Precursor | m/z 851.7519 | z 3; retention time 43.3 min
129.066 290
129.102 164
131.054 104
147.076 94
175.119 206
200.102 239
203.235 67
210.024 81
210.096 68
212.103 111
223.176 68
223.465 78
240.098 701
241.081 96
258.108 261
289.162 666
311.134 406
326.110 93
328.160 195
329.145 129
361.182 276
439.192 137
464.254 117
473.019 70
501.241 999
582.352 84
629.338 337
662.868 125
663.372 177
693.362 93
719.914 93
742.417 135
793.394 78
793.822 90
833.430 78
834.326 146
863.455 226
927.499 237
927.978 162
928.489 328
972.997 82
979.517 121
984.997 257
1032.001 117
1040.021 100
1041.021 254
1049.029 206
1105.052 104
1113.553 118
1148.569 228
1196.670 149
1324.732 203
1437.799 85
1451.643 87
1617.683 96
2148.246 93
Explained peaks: {"y1": 175.119, "y2": 289.162, "y4": 501.241, "y5": 629.338, "y6": 742.417, "y8": 927.499, "y8 2+": 464.254, "y10": 1196.670, "y11": 1324.732, "y11 2+": 662.868, "y14 2+": 863.455, "y15 2+": 927.978, "y16 2+": 984.997, "y17 2+": 1049.029, "y19 2+": 1148.569, "b2": 258.108, "b3": 329.145, "y17-H2O 2+": 1040.021, "b2-H2O": 240.098, "b2-NH3": 241.081, "b3-H2O": 311.134, "b4-H2O": 439.192, "int QA": 200.102, "int QAQ": 328.160, "y11 2+ isotope": 663.372}
Potential peptides:
1. EQAQQNEC[+57.0215]QIQK[+27.9949]LNALKPDNR, 90%
Formula: C104H173N35O38S
Calculated monoisotopic mass: 2552.2401 Da
Precursor error: -2.5 ppm
Protein's organism: Glycine max
Order not shown by the fragments: E1-Q2, C8-I10, K12-L13, N14-A15, P18-D19

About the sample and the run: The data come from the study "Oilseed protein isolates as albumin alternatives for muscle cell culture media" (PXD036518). The sample: organism: Glycine max; material: soybean protein isolate; extract: alkaline extraction, acid precipitation, soluble at pH 7.2, ultrafiltration 3 kDa. Proteolysis was carried out with trypsin. Data were collected with HCD fragmentation on Orbitrap Exploris 480.